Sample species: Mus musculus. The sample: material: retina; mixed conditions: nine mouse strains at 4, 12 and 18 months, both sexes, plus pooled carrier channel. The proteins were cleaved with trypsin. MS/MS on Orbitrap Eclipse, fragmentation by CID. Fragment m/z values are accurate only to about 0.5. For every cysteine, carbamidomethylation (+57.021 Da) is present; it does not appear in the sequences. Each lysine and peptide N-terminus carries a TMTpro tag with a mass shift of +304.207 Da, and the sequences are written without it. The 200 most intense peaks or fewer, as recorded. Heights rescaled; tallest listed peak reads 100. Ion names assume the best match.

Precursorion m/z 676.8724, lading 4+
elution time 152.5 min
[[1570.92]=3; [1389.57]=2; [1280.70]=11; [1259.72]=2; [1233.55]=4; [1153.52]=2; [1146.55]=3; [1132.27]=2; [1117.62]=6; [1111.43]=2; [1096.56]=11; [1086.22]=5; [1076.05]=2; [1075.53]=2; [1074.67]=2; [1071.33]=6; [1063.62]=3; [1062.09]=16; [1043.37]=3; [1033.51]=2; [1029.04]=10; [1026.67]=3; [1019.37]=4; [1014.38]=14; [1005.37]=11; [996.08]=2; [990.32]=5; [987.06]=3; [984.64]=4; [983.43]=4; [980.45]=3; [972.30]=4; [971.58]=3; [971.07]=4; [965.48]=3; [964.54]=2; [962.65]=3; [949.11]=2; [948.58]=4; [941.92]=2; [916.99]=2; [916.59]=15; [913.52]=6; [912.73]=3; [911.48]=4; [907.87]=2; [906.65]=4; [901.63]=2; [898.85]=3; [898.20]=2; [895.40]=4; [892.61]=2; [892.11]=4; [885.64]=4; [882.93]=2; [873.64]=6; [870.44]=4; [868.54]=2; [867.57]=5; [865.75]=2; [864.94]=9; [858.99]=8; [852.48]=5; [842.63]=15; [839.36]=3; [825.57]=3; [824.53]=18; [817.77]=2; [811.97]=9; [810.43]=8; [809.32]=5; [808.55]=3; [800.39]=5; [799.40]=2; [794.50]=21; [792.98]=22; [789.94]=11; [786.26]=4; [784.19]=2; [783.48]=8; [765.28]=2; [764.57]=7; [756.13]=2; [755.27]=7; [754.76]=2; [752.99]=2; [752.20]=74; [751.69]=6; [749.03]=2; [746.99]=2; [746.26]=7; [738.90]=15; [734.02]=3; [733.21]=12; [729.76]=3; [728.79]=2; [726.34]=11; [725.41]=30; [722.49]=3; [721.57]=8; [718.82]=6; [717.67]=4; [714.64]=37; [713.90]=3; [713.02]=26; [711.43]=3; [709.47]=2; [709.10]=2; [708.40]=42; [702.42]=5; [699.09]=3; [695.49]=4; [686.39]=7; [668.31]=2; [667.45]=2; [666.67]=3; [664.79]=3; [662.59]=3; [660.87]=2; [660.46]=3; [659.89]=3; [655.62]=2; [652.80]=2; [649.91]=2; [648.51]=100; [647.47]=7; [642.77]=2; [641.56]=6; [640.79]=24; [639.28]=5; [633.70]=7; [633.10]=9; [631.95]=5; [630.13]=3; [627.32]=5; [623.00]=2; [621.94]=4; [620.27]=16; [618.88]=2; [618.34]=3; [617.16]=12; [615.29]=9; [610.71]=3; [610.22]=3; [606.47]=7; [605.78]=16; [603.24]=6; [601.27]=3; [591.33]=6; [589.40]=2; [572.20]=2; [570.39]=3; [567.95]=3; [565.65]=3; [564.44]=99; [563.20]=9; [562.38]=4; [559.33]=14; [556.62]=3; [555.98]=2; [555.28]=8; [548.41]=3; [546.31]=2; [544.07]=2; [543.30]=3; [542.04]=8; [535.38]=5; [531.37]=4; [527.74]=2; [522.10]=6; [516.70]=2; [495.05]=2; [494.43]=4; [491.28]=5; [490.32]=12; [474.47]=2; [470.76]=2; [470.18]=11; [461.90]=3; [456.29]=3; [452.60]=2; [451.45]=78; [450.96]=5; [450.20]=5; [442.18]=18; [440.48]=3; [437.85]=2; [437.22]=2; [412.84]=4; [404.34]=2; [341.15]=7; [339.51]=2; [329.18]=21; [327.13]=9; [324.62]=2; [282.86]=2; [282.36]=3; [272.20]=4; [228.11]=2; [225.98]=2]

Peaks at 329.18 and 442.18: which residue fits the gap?
It works out to 113.00, which fits leucine or isoleucine (L/I) (residue mass 113.08).

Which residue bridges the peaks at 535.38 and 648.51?
The spacing of 113.13 matches leucine or isoleucine (L/I), whose residue mass is 113.08.

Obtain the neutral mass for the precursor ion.
2703.460 Da. Working: subtract the proton mass 1.00728 from the m/z, then multiply by 4.

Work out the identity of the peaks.
b3 = 648.51, y7-17 = 708.40, y7 = 725.41, y13^2 = 713.02, b8^2 = 640.79, y3 = 329.18, y14^2 = 794.50, y8 = 824.53, y4 = 442.18, y16^2 = 916.59, b7^2 = 559.33, b8 = 1280.70, y7 iso1 = 726.34, y18^2 = 1029.04, y5 = 555.28, y15^2 = 858.99, b11^2 = 810.43, b7 = 1117.62, b2 = 535.38, y2 = 272.20, y8 iso1 = 825.57, b1 = 404.34

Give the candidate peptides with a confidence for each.
* VMIPQDEYPEINFVGLLIGPR	high, 99%

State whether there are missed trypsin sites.
Zero missed sites.

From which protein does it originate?
Splicing factor 1 (Sf1, Q64213), residues 140 to 160.

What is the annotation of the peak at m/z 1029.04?
m/z 1029.04 is labelled y18^2, which refers to the last 18 residues (PQDEYPEINFVGLLIGPR), charge 2+.

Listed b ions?
b1, b2, b3, b7, b8 and b11.